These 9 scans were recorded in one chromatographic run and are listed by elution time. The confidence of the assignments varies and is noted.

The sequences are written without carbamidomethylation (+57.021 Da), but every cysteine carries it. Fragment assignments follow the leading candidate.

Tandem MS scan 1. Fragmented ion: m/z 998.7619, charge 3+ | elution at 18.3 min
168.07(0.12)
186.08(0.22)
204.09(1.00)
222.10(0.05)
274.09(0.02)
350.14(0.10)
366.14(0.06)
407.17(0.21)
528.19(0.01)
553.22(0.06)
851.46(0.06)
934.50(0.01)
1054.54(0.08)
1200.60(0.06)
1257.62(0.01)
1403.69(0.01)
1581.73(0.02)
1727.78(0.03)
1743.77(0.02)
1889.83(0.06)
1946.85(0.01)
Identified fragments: none
Assignment: unassigned

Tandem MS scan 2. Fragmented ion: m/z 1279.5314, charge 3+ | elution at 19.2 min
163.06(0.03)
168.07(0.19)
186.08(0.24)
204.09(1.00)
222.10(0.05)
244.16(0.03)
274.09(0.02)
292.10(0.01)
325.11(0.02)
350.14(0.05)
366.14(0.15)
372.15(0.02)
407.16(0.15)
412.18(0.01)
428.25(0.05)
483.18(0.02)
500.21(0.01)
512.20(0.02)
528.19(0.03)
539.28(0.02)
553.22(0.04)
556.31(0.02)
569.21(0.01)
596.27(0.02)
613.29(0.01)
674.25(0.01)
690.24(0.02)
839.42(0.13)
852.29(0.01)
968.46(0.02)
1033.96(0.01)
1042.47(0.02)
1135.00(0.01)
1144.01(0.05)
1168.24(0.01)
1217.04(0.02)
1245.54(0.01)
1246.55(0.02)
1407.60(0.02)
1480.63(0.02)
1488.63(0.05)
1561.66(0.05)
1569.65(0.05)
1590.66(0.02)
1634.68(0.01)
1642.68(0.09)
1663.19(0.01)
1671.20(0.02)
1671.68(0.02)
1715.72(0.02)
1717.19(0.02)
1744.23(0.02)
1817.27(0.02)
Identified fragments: 244.16: y2 +PK; 428.25: y4 +PS; 556.31: y5 +Q; 839.42: y8 +PGE; 968.46: y9 +E; 372.15: b3 +QDQ; 500.21: b4 +Q; 613.29: b5 +L; 539.28: y5-17; 483.18: b4-17; 596.27: b5-17; 168.07: ox HexNAc-2H2O; 186.08: ox HexNAc-H2O; 204.09: ox HexNAc; 366.14: ox HexHexNAc; 512.20: ox HexHexNAcFuc; 528.19: ox Hex2HexNAc; 1042.47: Y0^2; 1144.01: Y1^2; 1217.04: Y1+Fuc^2; 1407.60: Y4^2; 1488.63: Y5^2; 412.18: int(PGEQ)
Assignment: QDQQLQNCTEPGEQPSPK carrying about 1753 Da of N-glycan of unsettled composition (prob. 0.90)

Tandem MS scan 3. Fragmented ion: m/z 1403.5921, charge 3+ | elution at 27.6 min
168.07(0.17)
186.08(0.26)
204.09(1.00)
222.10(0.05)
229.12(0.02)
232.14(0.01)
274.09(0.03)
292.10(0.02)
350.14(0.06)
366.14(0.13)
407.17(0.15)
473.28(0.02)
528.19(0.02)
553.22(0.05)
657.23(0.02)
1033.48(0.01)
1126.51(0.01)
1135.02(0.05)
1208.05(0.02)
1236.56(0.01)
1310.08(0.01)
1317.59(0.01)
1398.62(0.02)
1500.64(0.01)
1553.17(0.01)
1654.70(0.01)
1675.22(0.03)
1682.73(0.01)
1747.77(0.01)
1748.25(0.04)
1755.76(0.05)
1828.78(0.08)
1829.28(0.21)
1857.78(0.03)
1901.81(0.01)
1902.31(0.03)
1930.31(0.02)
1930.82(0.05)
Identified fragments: none
Assignment: not identified

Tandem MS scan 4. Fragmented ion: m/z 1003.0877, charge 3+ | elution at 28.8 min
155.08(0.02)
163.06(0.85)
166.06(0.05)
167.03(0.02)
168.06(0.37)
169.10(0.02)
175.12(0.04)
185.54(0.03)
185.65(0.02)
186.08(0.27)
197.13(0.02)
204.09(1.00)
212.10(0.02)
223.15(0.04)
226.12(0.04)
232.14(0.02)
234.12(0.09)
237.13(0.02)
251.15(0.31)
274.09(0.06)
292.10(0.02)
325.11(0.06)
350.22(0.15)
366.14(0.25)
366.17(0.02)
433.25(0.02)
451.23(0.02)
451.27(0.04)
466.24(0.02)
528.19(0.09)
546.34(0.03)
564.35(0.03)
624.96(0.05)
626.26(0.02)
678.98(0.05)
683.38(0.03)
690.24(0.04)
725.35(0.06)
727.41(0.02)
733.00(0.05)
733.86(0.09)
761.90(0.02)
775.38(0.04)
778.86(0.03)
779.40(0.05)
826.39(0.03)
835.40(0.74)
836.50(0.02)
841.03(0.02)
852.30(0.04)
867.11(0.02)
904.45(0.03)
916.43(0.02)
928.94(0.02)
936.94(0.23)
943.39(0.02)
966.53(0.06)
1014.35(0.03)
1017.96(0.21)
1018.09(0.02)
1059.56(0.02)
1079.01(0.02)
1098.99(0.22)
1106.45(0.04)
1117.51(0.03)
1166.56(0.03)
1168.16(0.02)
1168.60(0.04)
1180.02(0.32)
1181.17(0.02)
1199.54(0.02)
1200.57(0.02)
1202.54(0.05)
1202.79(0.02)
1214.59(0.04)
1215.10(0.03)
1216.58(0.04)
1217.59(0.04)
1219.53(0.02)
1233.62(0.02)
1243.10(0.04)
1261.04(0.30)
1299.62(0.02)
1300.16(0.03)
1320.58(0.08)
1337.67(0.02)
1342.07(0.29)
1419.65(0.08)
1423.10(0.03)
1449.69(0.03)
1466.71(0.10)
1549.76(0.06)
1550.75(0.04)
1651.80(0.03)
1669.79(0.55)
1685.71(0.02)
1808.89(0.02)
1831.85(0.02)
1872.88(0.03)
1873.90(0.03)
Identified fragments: 175.12: y1 +R; 232.14: y2 +G; 466.24: y4 +SF; 626.26: y5 +C; 1117.51: y9; 1216.58: y10 +V; 251.15: b2 +LH; 350.22: b3 +V; 451.27: b4 +T; 564.35: b5 +L; 727.41: b6 +Y; 1199.54: y10-17; 433.25: b4-18; 546.34: b5-18; 1217.59: b10-18; 223.15: a2; 168.06: ox HexNAc-2H2O; 186.08: ox HexNAc-H2O; 204.09: ox HexNAc; 366.14: ox HexHexNAc; 528.19: ox Hex2HexNAc; 624.96: Y2^3; 678.98: Y3^3; 733.00: Y4^3; 733.86: Y0^2; 835.40: Y1^2; 936.94: Y2^2; 1017.96: Y3^2; 1098.99: Y4^2; 1180.02: Y5^2; 1466.71: Y0; 1669.79: Y1; 1872.88: Y2; 237.13: int(HV)
Assignment: LHVTLYNCSFGR, glycosylated (about 1541 Da of glycan, composition uncertain) (prob. 0.90)

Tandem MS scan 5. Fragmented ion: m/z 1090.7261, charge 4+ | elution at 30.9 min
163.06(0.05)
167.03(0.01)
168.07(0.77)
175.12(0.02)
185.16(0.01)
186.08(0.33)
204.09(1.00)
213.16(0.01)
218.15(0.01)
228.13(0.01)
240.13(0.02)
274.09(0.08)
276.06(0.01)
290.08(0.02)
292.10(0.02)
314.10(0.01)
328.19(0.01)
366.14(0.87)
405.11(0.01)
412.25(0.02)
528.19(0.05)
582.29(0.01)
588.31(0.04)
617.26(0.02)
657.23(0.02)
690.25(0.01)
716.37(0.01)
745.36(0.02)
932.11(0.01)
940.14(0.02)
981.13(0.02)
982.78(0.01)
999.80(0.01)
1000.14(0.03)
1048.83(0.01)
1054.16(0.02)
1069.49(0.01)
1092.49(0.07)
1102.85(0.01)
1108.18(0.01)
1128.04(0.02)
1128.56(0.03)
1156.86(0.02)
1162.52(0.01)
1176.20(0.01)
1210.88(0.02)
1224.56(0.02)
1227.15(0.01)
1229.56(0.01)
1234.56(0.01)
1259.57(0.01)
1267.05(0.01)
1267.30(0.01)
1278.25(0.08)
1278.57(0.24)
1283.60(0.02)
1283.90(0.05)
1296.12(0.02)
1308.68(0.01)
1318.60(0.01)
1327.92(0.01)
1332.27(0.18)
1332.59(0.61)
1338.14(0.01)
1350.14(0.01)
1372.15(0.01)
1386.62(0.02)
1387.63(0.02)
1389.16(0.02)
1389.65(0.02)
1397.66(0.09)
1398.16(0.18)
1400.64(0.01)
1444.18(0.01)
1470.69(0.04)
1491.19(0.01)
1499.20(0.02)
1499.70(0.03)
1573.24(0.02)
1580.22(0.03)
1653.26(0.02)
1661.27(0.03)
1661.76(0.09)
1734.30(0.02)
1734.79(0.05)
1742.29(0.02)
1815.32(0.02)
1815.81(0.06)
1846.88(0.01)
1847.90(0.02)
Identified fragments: 218.15: y2 +AK; 1846.88: y17; 213.16: b2 +VL; 328.19: b3 +D; 617.26: b5 +CE; 745.36: b6 +K; 1259.57: b11; 185.16: a2; 168.07: ox HexNAc-2H2O; 186.08: ox HexNAc-H2O; 204.09: ox HexNAc; 366.14: ox HexHexNAc; 528.19: ox Hex2HexNAc; 932.11: Y1^3; 999.80: Y2^3; 1296.12: Y0^2; 1397.66: Y1^2; 1470.69: Y1+Fuc^2; 1499.20: Y2^2; 1580.22: Y3^2; 276.06: int(DC); 290.08: int(CE); 405.11: int(DCE); 1000.14: Y2^3 iso1; 1398.16: Y1^2 iso1; 1499.70: Y2^2 iso1; 1847.90: y17 iso1
Assignment: VLDCEKPGISCLTAHCNFSALAK plus an N-glycan near 1769 Da; its composition is open (prob. 0.90)

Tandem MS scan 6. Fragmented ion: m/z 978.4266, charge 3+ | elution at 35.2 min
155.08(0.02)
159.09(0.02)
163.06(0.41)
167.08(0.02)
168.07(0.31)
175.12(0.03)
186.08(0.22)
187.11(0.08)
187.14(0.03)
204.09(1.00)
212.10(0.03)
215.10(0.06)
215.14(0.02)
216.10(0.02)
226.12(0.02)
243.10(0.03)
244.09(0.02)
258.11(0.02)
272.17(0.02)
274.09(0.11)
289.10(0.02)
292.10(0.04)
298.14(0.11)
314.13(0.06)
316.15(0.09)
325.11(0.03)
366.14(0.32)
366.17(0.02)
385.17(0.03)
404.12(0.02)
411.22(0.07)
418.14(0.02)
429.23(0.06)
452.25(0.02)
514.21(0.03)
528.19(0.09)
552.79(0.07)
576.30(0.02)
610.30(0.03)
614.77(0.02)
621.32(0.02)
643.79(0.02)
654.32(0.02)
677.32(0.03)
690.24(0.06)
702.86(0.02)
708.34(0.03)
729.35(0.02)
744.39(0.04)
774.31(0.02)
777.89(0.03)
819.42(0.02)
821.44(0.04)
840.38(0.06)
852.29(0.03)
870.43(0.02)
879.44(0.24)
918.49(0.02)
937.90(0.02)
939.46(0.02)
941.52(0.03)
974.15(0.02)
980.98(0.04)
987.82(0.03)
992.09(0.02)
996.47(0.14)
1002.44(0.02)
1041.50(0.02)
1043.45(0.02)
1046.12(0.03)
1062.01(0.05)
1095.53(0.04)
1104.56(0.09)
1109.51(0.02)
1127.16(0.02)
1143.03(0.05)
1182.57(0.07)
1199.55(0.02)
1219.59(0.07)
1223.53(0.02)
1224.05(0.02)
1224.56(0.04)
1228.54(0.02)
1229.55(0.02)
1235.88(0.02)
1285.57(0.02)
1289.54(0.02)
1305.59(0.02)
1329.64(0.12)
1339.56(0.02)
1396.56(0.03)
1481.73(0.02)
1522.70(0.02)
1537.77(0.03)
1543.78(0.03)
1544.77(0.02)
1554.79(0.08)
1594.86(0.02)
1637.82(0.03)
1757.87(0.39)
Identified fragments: 175.12: y1 +R; 215.10: b2 +DV; 316.15: b3 +T; 429.23: b4 +I; 576.30: b5 +F; 819.42: b8 +SVG; 918.49: b9 +V; 298.14: b3-18; 411.22: b4-18; 744.39: b7-18; 187.11: a2; 168.07: ox HexNAc-2H2O; 186.08: ox HexNAc-H2O; 204.09: ox HexNAc; 366.14: ox HexHexNAc; 528.19: ox Hex2HexNAc; 654.32: Y2^3; 708.34: Y3^3; 777.89: Y0^2; 879.44: Y1^2; 980.98: Y2^2; 1062.01: Y3^2; 1143.03: Y4^2; 1224.05: Y5^2; 1554.79: Y0; 1757.87: Y1; 187.14: int(TI-28); 215.14: int(TI); 1224.56: Y5^2 iso1
Assignment: DVTIFSVGVYNANR, glycosylated (about 1378 Da of glycan, composition uncertain) (prob. 0.90)

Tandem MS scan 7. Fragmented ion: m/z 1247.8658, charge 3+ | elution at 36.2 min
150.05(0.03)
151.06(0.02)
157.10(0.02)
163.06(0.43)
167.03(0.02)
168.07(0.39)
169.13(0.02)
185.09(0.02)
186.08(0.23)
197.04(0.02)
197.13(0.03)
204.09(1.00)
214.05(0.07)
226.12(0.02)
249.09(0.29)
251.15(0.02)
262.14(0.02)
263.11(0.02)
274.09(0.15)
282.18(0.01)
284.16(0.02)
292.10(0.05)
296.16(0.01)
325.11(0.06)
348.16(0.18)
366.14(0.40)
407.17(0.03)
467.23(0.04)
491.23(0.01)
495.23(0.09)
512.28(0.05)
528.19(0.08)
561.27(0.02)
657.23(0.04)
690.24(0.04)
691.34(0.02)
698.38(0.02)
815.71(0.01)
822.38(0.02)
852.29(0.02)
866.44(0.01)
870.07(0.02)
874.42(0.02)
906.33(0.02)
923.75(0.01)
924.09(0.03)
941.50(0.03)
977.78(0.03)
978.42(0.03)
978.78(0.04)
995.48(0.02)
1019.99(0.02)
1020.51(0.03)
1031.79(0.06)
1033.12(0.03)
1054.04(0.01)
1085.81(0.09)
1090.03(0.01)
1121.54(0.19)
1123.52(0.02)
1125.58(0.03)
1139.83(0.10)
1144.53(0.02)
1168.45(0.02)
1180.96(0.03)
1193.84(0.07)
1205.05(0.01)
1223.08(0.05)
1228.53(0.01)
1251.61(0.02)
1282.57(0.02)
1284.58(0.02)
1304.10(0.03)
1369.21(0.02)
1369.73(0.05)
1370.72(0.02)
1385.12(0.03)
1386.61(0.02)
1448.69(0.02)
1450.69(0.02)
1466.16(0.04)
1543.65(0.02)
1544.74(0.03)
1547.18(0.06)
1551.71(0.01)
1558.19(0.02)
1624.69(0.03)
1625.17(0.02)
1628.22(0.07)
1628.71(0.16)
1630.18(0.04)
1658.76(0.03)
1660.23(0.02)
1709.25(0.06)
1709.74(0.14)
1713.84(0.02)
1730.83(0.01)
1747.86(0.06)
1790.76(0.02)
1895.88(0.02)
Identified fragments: 262.14: y2 +DK; 512.28: y4 +HI; 698.38: y6 +SV; 249.09: b2 +TM(ox); 348.16: b3 +V; 495.23: b4 +F; 691.34: b6 +PV; 822.38: b7 +M; 185.09: b2-64; 284.16: b3-64; 467.23: a4; 168.07: ox HexNAc-2H2O; 186.08: ox HexNAc-H2O; 204.09: ox HexNAc; 366.14: ox HexHexNAc; 528.19: ox Hex2HexNAc; 815.71: Y2^3; 923.75: Y4^3; 977.78: Y5^3; 1019.99: Y0^2; 1121.54: Y1^2; 1223.08: Y2^2; 1304.10: Y3^2; 1385.12: Y4^2; 1466.16: Y5^2; 169.13: int(PV-28); 197.13: int(PV); 251.15: int(HI); 491.23: int(M(ox)VFP); 924.09: Y4^3 iso1
Assignment: TM(ox)VFPVMYLNESVHIDK carrying about 1703 Da of N-glycan of unsettled composition (prob. 0.90)

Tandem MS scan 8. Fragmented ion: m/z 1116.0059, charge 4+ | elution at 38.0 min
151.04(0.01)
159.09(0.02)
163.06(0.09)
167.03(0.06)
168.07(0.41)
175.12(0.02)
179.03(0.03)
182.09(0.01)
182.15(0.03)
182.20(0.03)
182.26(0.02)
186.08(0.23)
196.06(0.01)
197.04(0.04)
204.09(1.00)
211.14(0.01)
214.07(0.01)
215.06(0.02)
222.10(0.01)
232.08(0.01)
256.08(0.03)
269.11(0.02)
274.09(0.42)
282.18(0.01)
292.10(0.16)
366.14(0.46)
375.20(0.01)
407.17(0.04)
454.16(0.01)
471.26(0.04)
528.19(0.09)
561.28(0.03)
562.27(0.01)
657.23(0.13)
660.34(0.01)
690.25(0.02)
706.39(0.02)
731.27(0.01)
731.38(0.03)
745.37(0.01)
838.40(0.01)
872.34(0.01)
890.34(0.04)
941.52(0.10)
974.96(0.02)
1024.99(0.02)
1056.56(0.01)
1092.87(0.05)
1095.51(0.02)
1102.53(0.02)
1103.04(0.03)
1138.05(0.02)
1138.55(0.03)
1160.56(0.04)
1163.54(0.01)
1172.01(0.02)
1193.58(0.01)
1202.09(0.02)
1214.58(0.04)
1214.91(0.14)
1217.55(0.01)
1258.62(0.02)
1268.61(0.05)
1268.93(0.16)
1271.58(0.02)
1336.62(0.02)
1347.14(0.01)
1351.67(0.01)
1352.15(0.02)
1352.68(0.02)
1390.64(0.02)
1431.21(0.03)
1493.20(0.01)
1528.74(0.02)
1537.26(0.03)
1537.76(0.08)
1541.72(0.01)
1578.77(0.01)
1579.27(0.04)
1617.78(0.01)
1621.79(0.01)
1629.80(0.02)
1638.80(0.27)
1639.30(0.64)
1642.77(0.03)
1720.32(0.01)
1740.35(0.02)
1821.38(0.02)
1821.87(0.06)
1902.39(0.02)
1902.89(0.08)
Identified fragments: 175.12: y1 +R; 706.39: y6; 745.37: y13^2; 838.40: y15^2 +GE; 974.96: y17^2 +SW; 1102.53: y20^2 +GVV; 1138.05: y21^2 +A; 1202.09: y22^2 +Q; 1258.62: y23^2 +L; 1351.67: y24^2 +W; 1056.56: y9-17; 1193.58: y22-17^2; 168.07: ox HexNAc-2H2O; 186.08: ox HexNAc-H2O; 204.09: ox HexNAc; 274.09: ox NeuAc-H2O; 292.10: ox NeuAc; 366.14: ox HexHexNAc; 528.19: ox Hex2HexNAc; 657.23: ox HexHexNAcNeuAc; 1092.87: Y1^3; 1160.56: Y2^3; 1214.58: Y3^3; 1537.26: Y0^2; 1638.80: Y1^2; 1740.35: Y2^2; 1821.38: Y3^2; 1902.39: Y4^2; 159.09: W immonium; 1103.04: y20^2 iso1; 1138.55: y21^2 iso1; 1214.91: Y3^3 iso1; 1537.76: Y0^2 iso1; 1639.30: Y1^2 iso1; 1821.87: Y3^2 iso1; 1902.89: Y4^2 iso1
Assignment: VN(HexNAc3Hex3NeuAc1)GTWLQAGVVSWGEGCAQPNRPGIYTR isolated at M+1 (prob. 0.90)
Theoretical neutral mass: 4458.9908 Da | Bond coverage: 10 of 27 | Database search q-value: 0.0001

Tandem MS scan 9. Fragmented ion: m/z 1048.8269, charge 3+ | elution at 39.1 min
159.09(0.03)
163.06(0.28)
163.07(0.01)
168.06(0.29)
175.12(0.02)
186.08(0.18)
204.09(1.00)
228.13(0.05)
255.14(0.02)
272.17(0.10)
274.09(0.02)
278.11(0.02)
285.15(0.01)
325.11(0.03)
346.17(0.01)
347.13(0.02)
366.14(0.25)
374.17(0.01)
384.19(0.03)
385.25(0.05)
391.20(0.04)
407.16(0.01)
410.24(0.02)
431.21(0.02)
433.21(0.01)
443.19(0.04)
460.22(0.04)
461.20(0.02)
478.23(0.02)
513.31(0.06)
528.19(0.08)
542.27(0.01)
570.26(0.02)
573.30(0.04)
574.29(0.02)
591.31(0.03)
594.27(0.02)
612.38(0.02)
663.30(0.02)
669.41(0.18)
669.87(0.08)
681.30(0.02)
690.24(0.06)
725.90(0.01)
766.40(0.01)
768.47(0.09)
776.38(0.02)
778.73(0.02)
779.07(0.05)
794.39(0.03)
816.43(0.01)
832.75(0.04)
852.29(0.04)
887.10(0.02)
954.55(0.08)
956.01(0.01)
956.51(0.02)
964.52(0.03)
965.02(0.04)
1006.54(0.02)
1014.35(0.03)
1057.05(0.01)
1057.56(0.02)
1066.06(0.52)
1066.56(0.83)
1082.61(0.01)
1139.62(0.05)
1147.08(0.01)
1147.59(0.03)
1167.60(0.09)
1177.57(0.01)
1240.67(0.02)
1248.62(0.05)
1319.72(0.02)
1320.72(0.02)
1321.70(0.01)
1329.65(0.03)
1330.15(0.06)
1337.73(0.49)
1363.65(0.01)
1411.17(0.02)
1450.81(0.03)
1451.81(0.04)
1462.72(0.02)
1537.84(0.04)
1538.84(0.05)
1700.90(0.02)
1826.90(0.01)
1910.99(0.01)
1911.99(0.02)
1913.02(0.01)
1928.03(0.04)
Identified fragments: 175.12: y1 +R; 272.17: y2 +P; 385.25: y3 +L; 513.31: y4 +Q; 612.38: y5 +V; 768.47: y7 +VG; 954.55: y8 +W; 1082.61: y9 +Q; 1139.62: y10 +G; 1240.67: y11 +T; 1337.73: y12 +P; 1450.81: y13 +L; 725.90: y13^2; 1537.84: y14 +S; 1700.90: y15 +Y; 228.13: b2 +LN; 391.20: b3 +Y; 478.23: b4 +S; 591.31: b5 +L; 255.14: y2-17; 1319.72: y12-18; 374.17: b3-17; 460.22: b4-18; 461.20: b4-17; 573.30: b5-18; 574.29: b5-17; 168.06: ox HexNAc-2H2O; 186.08: ox HexNAc-H2O; 204.09: ox HexNAc; 366.14: ox HexHexNAc; 528.19: ox Hex2HexNAc; 778.73: Y2^3; 832.75: Y3^3; 964.52: Y0^2; 1066.06: Y1^2; 1167.60: Y2^2; 1248.62: Y3^2; 1329.65: Y4^2; 1928.03: Y0; 278.11: int(NY); 285.15: int(GVQ); 384.19: int(PTGQ); 570.26: int(PTGQW); 159.09: W immonium; 779.07: Y2^3 iso1; 965.02: Y0^2 iso1; 1066.56: Y1^2 iso1; 1320.72: y12-18 iso1; 1330.15: Y4^2 iso1; 1451.81: y13 iso1; 1538.84: y14 iso1
Assignment: LN(HexNAc2Hex5)YSLPTGQWVGVQLPR (prob. 0.90)
Theoretical neutral mass: 3143.4544 Da | Precursor mass error: +1.4 ppm | Bond coverage: 14 of 16 | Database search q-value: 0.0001

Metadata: Digestion enzyme: trypsin. Peptide fragmentation: HCD.